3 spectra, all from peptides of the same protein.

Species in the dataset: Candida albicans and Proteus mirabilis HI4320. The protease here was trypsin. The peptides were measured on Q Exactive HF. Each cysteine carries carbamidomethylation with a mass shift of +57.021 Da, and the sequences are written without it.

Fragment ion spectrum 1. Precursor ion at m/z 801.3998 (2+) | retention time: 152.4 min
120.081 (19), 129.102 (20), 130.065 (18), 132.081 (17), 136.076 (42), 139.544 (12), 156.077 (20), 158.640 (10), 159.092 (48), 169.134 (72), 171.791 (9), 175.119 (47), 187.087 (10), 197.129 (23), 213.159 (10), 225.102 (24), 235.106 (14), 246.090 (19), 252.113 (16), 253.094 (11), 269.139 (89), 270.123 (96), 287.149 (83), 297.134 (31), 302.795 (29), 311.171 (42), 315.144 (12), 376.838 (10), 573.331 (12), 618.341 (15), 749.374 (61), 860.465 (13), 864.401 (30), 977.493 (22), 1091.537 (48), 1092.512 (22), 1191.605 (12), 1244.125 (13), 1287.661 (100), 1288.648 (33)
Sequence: QWPVNLDMQAMLR (prob. 99%)
Fragment ions: 159.092 = immonium W | 169.134 = internal-PV-CO | 175.119 = y1 | 197.129 = internal-PV | 287.149 = a2 | 297.134 = b2-H2O | 311.171 = internal-PVN | 315.144 = b2 | 618.341 = y5 | 749.374 = y6 | 864.401 = y7 | 977.493 = y8 | 1091.537 = y9 | 1287.661 = y11

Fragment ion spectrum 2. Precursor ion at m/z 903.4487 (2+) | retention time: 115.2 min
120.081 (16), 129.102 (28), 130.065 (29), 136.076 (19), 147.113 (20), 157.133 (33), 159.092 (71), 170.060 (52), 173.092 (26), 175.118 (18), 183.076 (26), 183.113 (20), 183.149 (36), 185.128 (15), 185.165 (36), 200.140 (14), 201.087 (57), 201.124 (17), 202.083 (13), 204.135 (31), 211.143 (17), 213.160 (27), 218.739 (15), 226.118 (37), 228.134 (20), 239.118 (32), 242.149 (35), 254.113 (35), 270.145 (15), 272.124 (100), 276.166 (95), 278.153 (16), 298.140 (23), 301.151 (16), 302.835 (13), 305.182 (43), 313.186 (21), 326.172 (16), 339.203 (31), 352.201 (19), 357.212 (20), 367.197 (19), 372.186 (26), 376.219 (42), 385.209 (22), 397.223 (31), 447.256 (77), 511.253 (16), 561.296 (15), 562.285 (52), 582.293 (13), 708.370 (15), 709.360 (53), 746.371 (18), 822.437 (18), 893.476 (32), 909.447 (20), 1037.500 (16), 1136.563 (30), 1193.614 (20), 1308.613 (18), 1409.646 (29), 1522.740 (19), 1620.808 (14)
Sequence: WPLTGDVQYQLNDTR (prob. 99%)
Fragment ions: 136.076 = immonium Y | 159.092 = immonium W | 175.118 = y1 | 272.124 = internal-GDV | 276.166 = y2 | 397.223 = b3 | 746.371 = y6 | 909.447 = y7 | 1037.500 = y8 | 1136.563 = y9 | 1308.613 = y11 | 1409.646 = y12 | 1522.740 = y13

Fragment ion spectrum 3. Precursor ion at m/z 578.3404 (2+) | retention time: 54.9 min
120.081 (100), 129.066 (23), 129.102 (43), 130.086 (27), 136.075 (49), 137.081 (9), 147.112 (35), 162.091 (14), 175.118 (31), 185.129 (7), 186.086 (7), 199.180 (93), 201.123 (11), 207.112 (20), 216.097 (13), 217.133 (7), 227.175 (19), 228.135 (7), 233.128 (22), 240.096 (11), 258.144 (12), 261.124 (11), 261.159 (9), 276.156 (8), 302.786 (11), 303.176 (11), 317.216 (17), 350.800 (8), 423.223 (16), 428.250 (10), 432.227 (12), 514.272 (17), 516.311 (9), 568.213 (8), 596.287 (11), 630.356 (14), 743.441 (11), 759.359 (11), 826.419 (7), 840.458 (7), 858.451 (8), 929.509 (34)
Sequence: IIADINAQGIK (prob. 99%)
Fragment ions: 129.102 = y1-H2O | 130.086 = y1-NH3 | 147.112 = y1 | 199.180 = a2 | 227.175 = b2 | 317.216 = y3 | 428.250 = y4-NH3 | 516.311 = y5 | 630.356 = y6 | 743.441 = y7 | 840.458 = y8-H2O | 858.451 = y8 | 929.509 = y9

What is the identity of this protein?
Exported protein (PMI3391, B4F292, Proteus mirabilis).

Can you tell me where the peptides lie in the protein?
QWPVNLDMQAMLR (302-314), WPLTGDVQYQLNDTR (377-391), IIADINAQGIK (588-598).

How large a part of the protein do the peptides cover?
The sequence coverage is 39 of 1272 residues, equal to 3%.